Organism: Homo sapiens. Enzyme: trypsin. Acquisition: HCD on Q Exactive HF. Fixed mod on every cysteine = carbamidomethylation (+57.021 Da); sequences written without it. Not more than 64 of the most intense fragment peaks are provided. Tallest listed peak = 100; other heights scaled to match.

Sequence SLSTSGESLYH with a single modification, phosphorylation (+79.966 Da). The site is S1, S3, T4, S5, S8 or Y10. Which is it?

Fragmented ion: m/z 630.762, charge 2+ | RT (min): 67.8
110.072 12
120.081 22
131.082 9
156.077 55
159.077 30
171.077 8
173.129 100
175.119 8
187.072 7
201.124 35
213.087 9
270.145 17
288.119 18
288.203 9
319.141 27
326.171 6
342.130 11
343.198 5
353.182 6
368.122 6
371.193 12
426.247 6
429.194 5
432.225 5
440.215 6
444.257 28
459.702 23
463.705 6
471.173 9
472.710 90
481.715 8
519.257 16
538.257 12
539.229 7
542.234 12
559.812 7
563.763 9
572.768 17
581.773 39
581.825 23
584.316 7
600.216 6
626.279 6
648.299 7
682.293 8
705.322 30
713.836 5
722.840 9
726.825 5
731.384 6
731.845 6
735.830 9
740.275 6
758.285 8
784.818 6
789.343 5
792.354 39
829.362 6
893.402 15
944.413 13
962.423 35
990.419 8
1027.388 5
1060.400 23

It is S3, and not T4, that fits b3 at 368.122 and y8 at 893.402. Judged by b2 at 201.124 and y9 at 1060.400, the fit is to S3 and not to S1. b3 at 368.122, y7 at 792.354 and y8 at 893.402 will fit S3 but will not fit S5. Answer: S3 (SLS(ph)TSGESLYH).

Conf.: 0.99
Interpreted peaks:
y1 156.077
y2 319.141
y3 432.225
y4 519.257
y5 648.299
y6 705.322
y7 792.354
y8 893.402
y9 1060.400
b2 201.124
b3 368.122
y9-H3PO4 962.423
y9-H3PO4^2 481.715
y10-H3PO4^2 538.257
b3-H3PO4 270.145
b4-H3PO4 371.193
a2 173.129
precursor-H3PO4^2 581.773
internal GE-CO 159.077
internal GE 187.072
Imm-H 110.072